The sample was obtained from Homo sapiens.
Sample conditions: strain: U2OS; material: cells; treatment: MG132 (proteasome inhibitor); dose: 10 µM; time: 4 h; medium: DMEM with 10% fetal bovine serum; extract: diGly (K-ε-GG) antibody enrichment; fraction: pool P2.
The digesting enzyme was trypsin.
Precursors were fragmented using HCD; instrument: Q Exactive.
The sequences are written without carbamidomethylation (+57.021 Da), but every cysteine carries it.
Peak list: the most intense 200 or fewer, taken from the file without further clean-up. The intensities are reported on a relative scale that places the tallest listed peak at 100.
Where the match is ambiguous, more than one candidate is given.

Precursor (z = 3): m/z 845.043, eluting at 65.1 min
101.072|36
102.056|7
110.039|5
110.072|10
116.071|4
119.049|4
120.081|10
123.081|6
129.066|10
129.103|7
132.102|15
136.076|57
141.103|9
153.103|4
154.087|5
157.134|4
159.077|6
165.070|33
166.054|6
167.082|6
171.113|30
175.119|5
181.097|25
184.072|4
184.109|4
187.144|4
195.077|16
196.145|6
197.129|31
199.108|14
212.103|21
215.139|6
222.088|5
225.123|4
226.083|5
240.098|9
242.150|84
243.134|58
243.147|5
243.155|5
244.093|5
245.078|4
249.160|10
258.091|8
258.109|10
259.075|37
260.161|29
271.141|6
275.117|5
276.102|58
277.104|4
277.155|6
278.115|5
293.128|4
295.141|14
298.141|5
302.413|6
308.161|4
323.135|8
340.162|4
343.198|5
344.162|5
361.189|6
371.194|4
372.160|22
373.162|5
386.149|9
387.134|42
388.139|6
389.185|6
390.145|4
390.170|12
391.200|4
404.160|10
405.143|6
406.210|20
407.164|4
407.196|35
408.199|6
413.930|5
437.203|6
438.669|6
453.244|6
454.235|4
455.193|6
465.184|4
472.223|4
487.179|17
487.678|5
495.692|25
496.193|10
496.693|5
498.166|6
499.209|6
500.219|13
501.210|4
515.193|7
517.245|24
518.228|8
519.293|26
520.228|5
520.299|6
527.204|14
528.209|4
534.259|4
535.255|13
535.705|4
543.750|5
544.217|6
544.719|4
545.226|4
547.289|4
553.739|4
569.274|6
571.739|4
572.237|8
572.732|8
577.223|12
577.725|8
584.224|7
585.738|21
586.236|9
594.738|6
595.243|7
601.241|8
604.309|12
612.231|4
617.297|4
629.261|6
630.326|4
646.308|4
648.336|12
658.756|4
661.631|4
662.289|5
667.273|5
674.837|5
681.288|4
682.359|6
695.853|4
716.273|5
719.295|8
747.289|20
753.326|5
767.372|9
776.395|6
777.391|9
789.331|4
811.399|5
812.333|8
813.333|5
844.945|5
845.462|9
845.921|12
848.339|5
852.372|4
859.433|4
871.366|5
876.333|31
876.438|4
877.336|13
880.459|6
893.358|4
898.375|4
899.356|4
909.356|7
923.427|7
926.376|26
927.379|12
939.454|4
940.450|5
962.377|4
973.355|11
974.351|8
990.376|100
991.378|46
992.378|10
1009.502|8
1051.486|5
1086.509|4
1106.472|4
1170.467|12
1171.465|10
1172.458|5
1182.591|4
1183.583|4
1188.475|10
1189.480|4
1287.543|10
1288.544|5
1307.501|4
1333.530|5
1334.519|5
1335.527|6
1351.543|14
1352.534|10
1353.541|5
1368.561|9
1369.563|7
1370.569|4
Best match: M[+15.9949]QNHGYENPTYK[+114.0429]YLEQM[+15.9949]QI, probability 99%
PTMs: oxidation on M1, a diglycine remnant of ubiquitin on K12 and oxidation on M17; Elemental formula: C109H161N29O37S2; Matched intensity: 67%; Bonds covered: 15 of 18
Annotated peaks: b8 at 990.376; y2-H2O at 242.150; y2-NH3 at 243.134; b2 at 276.102; Imm-Y at 136.076; b8 isotope at 991.378; internal EQM[+15.9949]-H2O at 387.134; b2-NH3 at 259.075; Imm-Q at 101.072; y3 at 407.196; b7 at 876.333; internal PT-CO at 171.113; y2 at 260.161; b8-CH4SO at 926.376; internal K[+114.0429]YL at 519.293; b8^2 at 495.692; internal PT-H2O at 181.097; y4-H2O at 517.245; b2-CH4SO at 212.103; b10-H2O^2 at 585.738; internal YK[+114.0429] at 406.210; b6 at 747.289; b8-NH3^2 at 487.179; y1 at 132.102; b11 at 1351.543; internal PT at 199.108; b4 at 527.204; b7 isotope at 877.336; y4 at 535.255; y3-NH3 at 390.170; b10-H2O at 1170.467; internal PTYK[+114.0429] at 604.309; b8-CH4SO isotope at 927.379; internal K[+114.0429]YLE at 648.336; b8-NH3 at 973.355; Imm-H at 110.072; b11-CH4SO at 1287.543; internal YL-CO at 249.160; b8 2nd isotope at 992.378; b10-H2O isotope at 1171.465; internal EQ at 258.109; internal QM[+15.9949]Q at 404.160; b8^2 isotope at 496.193; b10 at 1188.475; internal EQ-H2O at 240.098; internal PTYK[+114.0429]Y at 767.372; b10-H2O^2 isotope at 586.236; a6 at 719.295; b8-NH3 isotope at 974.351; b7-CH4SO at 812.333; b2-H2O at 258.091; y4-NH3 at 518.228; y7-NH3 at 923.427; b5 at 584.224; Imm-E at 102.056; b10^2 isotope at 595.243; b9^2 at 544.217; b10^2 at 594.738; internal EQM[+15.9949] at 405.143; internal YK[+114.0429]Y at 569.274; internal YL at 277.155; a4 at 499.209; b7^2 at 438.669; internal EQM[+15.9949]-H2O isotope at 388.139; y3-H2O at 389.185; internal K[+114.0429]YL isotope at 520.299; internal YK[+114.0429]YL at 682.359; internal PTYK[+114.0429]YL at 880.459; y3 isotope at 408.199; y2-H2O isotope at 243.155; y3-CH4SO at 343.198; b8-NH3^2 isotope at 487.678; b5-CH4SO at 520.228; b7-CH4SO isotope at 813.333; internal EN-H2O at 226.083; internal EN at 244.093; y7 at 940.450; b11-H2O at 1333.530; b11-H2O^2 at 667.273; a7 at 848.339; b8^2 2nd isotope at 496.693; b11-CH4SO isotope at 1288.544; b9^2 isotope at 544.719; internal LEQ at 371.194; y8 at 1182.591; a8 at 962.377; internal YLEQ at 534.259; b9^2 2nd isotope at 545.226; b10 isotope at 1189.480; b4 isotope at 528.209; b3 at 390.145; b2 isotope at 277.104; b9-NH3^2 at 535.705